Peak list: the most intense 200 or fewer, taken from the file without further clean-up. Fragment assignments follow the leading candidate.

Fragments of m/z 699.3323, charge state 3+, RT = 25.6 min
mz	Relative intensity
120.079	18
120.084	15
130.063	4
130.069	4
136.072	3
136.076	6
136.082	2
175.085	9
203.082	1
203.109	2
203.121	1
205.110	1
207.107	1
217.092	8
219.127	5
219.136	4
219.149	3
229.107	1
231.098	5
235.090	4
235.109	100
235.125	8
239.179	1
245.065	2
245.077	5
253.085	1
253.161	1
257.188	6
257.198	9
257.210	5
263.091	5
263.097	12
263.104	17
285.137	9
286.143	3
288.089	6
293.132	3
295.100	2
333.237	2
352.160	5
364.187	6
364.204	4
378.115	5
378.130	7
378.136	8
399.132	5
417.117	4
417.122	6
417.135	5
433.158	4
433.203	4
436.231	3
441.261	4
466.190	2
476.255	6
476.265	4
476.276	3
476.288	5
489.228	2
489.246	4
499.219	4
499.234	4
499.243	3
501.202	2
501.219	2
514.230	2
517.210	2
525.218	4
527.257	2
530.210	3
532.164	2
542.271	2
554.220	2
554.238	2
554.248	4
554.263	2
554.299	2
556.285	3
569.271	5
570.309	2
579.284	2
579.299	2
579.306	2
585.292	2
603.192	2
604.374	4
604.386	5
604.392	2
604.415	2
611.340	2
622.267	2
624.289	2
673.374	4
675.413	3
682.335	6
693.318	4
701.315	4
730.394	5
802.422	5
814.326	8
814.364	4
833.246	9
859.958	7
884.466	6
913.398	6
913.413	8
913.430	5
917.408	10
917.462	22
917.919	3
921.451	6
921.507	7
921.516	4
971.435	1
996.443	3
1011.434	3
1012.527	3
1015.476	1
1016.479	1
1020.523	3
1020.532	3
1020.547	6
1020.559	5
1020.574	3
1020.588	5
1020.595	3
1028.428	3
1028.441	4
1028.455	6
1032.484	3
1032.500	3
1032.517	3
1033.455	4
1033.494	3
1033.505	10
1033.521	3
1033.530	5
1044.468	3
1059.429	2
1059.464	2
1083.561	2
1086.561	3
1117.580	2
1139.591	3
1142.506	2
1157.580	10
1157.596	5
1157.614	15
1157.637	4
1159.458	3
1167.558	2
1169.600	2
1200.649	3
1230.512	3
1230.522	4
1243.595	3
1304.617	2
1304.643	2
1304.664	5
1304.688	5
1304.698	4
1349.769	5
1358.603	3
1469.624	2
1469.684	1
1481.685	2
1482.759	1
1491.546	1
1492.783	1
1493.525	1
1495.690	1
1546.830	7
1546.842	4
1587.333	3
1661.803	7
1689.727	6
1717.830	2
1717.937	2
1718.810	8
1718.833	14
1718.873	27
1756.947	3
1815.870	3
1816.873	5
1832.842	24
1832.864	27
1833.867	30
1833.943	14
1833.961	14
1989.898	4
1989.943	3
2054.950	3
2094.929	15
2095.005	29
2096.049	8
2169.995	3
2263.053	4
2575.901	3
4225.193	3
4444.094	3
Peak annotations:
F immonium: 120.079
y2: 219.136
a2: 235.109
b2: 263.104
internal-DGD: 288.089
internal-HVD: 352.160
b3: 378.130
internal-DGDE: 417.122
b4-H2O: 417.135
y4: 476.265
internal-FHVD: 499.234
internal-EIFH: 527.257
b5-H2O: 532.164
y10-H2O^2+: 570.309
y10^2+: 579.306
y5: 604.374
y6: 675.413
precursor-H2O^3+: 693.318
y15^2+: 859.958
y16^2+: 917.462
y8: 921.451
y9: 1020.547
y10-H2O: 1139.591
y10: 1157.596
y11: 1304.664
y13: 1546.830
y14: 1661.803
y15: 1718.833
y16-H2O: 1815.870
y16-NH3: 1816.873
y16: 1833.943
Likeliest peptide: DFDGDEIFHVDMAKKETV
Conf.: secure
Molecular formula: C92H138N22O32S
Precursor error: +8.7 ppm
Bond coverage: 12 of 17
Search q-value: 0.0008
Protein's organism: Homo sapiens
Observed mass: 2094.975 Da
Order not fixed by the main ion series: D1-F2, E6-I7, D11-M12, K15-E16, T17-V18
Likely interfering peptide: SPEPEAEAEAAAGPGPCERLL [z=3] - y6 730.394, y8 884.466, b10 1011.434, y10 1012.527, y11 1083.561

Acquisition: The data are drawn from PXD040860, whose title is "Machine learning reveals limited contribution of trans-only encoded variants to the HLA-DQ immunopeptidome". Species of origin: Homo sapiens. Conditions of this sample: run type: fraction series; strain: IHW09075; material: HLA-homozygous B lymphoblastoid cells; medium: RPMI with 15% fetal bovine serum and sodium pyruvate; extract: HLA-DQ-bound peptides (SPVL3 antibody affinity eluate); fraction: RP-HPLC fraction 22. These peptides were analyzed without prior protease digestion. Measurements were performed with TripleTOF 5600 as the instrument.